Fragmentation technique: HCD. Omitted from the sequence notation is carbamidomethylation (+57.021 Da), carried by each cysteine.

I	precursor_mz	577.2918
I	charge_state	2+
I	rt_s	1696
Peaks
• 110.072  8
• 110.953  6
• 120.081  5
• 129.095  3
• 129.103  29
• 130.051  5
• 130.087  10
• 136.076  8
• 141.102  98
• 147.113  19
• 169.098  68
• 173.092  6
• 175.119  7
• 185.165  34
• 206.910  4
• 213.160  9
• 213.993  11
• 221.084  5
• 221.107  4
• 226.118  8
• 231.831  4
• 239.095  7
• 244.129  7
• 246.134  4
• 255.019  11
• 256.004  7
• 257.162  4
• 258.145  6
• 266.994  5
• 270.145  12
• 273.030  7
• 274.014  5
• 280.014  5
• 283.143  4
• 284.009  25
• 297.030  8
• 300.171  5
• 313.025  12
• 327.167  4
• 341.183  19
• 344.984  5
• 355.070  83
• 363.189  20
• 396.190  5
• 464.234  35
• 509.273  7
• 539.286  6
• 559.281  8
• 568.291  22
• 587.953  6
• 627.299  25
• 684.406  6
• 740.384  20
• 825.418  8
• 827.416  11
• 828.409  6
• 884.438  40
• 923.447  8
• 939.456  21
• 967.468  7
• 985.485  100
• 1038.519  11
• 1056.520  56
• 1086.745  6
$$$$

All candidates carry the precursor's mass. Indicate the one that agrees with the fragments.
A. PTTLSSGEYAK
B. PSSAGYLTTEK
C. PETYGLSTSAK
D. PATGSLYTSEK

Answer: D (PATGSLYTSEK). For the b and y ions, the match counts are 2 for A, 2 for B, 3 for C and 12 for D.

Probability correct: 0.99
Peak labels: 147.113 = y1 | 363.189 = y3 | 464.234 = y4 | 627.299 = y5 | 740.384 = y6 | 827.416 = y7 | 884.438 = y8 | 985.485 = y9 | 1056.520 = y10 | 169.098 = b2 | 270.145 = b3 | 327.167 = b4 | 129.103 = y1-H2O | 130.087 = y1-NH3 | 258.145 = y2-H2O | 967.468 = y9-H2O | 1038.519 = y10-H2O | 396.190 = b5-H2O | 509.273 = b6-H2O | 141.102 = a2 | 568.291 = precursor-H2O++ | 173.092 = internal AT | 136.076 = Y immonium